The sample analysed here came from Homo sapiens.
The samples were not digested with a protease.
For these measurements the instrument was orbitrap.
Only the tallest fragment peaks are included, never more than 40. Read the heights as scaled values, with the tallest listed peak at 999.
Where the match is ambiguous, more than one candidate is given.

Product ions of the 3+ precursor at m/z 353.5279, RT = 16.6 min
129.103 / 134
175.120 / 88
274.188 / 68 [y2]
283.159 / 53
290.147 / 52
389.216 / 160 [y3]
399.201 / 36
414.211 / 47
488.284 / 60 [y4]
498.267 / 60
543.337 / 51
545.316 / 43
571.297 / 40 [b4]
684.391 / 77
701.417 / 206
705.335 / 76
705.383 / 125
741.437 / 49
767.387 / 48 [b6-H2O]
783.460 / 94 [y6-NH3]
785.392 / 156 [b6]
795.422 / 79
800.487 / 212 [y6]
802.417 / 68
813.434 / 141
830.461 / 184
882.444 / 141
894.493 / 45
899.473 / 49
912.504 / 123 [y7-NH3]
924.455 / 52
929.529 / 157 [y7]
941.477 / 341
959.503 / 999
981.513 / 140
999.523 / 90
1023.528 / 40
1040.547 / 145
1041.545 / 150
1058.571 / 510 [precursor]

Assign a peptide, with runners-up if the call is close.
EERRVDRV
Match probability: 99%

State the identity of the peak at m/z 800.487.
For m/z 800.487, the assignment is y6: the last 6 residues (RRVDRV), charge 1+.